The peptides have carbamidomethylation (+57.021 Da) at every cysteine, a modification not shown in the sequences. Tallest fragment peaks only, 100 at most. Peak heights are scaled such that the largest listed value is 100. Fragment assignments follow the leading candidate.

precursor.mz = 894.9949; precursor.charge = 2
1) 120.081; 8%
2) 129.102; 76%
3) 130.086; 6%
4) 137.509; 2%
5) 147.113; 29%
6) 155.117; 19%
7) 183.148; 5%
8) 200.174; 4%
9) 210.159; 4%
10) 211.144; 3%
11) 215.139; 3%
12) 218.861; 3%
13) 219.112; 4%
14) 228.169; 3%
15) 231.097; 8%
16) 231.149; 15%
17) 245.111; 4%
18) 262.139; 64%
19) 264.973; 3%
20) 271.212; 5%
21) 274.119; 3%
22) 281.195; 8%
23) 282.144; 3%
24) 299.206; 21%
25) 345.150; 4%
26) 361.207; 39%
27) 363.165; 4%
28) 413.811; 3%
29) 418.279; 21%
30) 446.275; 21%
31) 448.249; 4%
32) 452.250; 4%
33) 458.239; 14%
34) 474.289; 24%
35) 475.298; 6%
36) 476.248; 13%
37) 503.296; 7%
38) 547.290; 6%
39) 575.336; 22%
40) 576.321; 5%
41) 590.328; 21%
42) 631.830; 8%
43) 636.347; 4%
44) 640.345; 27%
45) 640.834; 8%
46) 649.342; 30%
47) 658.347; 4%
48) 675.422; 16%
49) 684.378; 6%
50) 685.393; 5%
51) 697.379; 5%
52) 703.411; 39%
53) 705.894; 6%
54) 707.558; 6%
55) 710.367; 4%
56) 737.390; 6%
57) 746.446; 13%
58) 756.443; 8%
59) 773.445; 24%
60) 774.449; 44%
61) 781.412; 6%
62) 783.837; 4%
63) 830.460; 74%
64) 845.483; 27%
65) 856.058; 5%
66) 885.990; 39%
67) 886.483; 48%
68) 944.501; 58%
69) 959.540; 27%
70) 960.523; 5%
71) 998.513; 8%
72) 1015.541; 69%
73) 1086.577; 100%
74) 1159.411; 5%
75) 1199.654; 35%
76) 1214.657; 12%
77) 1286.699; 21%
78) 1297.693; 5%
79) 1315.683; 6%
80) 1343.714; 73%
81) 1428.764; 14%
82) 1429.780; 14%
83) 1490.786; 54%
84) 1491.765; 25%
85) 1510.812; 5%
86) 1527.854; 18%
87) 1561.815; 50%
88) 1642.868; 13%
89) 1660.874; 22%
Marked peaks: 147.113 is y1 +K, 262.139 is y2 +D, 361.207 is y3 +V, 474.289 is y4 +L, 575.336 is y5 +T, 773.445 is y7 +PT, 830.460 is y8 +G, 944.501 is y9 +N, 1015.541 is y10 +A, 1086.577 is y11 +A, 1199.654 is y12 +L, 1286.699 is y13 +S, 1343.714 is y14 +G, 1490.786 is y15 +F, 1561.815 is y16 +A, 781.412 is y16 2+, 1660.874 is y17 +V, 228.169 is b2 +KV, 299.206 is b3 +A, 446.275 is b4 +F, 503.296 is b5 +G, 590.328 is b6 +S, 703.411 is b7 +L, 774.449 is b8 +A, 845.483 is b9 +A, 959.540 is b10 +N, 1214.657 is b13 +GPT, 1315.683 is b14 +T, 658.347 is b14 2+, 1428.764 is b15 +L, 1527.854 is b16 +V, 1642.868 is b17 +D, 129.102 is y1-H2O, 130.086 is y1-NH3, 245.111 is y2-NH3, 998.513 is y10-NH3, 737.390 is y15-NH3 2+, 210.159 is b2-H2O, 211.144 is b2-NH3, 281.195 is b3-H2O, 685.393 is b7-H2O, 756.443 is b8-H2O, 1297.693 is b14-H2O, 649.342 is b14-H2O 2+, 705.894 is b15-H2O 2+, 1510.812 is b16-NH3, 200.174 is a2, 271.212 is a3, 418.279 is a4, 475.298 is a5, 885.990 is p-H2O 2+, 886.483 is p-NH3 2+, 215.139 is internal TL, 219.112 is internal AF, 363.165 is internal AFGS, 120.081 is F immonium
Matches:
* KVAFGSLAANGPTTLVDK (prob. 0.99)
Modifications: none
Mass error: -1.6 ppm
Bonds covered: 16 of 17
Source protein: Nuclear pore complex protein Nup50 (NUP50, Q9UKX7)
Position in protein: 110-127
Organism: Homo sapiens

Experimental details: Derived from Homo sapiens. The technique used to fragment the peptides was HCD.